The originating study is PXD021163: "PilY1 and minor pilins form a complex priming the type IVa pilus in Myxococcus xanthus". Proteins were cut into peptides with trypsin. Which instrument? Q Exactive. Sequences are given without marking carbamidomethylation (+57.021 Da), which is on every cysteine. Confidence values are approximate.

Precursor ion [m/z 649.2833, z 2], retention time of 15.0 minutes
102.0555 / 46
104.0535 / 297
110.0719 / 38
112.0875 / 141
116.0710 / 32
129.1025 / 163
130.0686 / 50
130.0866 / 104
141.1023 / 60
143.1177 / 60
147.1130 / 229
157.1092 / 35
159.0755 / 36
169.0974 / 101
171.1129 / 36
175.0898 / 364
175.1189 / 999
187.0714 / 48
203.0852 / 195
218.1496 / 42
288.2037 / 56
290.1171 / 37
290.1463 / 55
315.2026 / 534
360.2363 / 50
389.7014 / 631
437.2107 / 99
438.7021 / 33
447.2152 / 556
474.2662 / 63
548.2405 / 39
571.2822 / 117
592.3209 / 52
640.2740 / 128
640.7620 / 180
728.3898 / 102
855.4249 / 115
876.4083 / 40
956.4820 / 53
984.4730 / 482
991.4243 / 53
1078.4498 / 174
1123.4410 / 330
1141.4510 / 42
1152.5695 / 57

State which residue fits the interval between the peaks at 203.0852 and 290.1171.
Measured gap 87.0319 versus residue mass 87.0320: a match to serine (S).

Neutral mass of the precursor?
With 1.00728 as the proton mass, (m/z − 1.00728) × 2 = 1296.552 Da.

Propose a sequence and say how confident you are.
MASDDANRFDR
How sure: almost certain, 99%
Runners-up: none close

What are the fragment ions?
[(175.1189, "y1"), (290.1463, "y2"), (437.2107, "y3"), (389.7014, "y6²⁺"), (447.2152, "y7²⁺"), (548.2405, "y9²⁺"), (203.0852, "b2"), (290.1171, "b3"), (1123.4410, "b10"), (157.1092, "y1-H2O"), (438.7021, "y7-NH3²⁺"), (991.4243, "y8-NH3"), (1078.4498, "y9-NH3"), (175.0898, "a2"), (640.2740, "precursor-H2O²⁺"), (159.0755, "AS internal"), (104.0535, "M immonium"), (112.0875, "R-NH3 immonium")]
Another precursor seems to contribute: DALRDGQVEPAK/2 at m/z 649.84, with y1 147.1130, b2 187.0714, y2 218.1496, y3 315.2026, b5 571.2822, y7 728.3898, b9 984.4730, b11 1152.5695